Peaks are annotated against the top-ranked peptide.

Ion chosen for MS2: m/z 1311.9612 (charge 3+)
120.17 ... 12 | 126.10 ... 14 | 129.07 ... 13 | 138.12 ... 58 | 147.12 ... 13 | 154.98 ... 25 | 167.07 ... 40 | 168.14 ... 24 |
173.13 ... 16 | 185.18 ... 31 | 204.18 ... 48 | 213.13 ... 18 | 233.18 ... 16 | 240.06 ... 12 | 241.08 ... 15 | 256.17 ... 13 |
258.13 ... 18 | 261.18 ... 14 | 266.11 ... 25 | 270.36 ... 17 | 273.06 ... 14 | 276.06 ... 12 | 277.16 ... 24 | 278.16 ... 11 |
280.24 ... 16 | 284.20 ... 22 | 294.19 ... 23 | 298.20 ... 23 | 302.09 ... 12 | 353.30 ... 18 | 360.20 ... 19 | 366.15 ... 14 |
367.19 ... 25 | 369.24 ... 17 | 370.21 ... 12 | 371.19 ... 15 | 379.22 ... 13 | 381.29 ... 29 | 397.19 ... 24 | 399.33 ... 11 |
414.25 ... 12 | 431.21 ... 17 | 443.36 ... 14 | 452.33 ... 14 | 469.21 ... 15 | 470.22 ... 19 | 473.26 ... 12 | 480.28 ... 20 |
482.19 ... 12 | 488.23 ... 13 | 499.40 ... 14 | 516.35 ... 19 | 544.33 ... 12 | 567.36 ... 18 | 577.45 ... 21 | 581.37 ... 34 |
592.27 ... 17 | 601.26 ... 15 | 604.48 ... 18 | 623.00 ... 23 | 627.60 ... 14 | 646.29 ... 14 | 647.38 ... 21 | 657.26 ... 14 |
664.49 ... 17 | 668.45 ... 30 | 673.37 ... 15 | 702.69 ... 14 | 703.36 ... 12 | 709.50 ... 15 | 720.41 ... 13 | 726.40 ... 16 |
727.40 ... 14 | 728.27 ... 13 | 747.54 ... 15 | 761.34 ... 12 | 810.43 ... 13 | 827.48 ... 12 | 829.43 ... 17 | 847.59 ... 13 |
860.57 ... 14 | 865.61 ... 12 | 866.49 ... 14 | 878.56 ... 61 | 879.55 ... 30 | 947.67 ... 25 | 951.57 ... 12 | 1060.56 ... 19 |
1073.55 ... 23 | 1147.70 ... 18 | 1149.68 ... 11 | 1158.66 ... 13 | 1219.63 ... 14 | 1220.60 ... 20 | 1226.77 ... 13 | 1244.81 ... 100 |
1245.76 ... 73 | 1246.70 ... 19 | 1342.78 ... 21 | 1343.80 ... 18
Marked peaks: -
Putative peptide: none found

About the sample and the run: The sample was obtained from Mus musculus. The measurements were made on Orbitrap Fusion Lumos. Expect fragment mass errors of up to 0.5 m/z.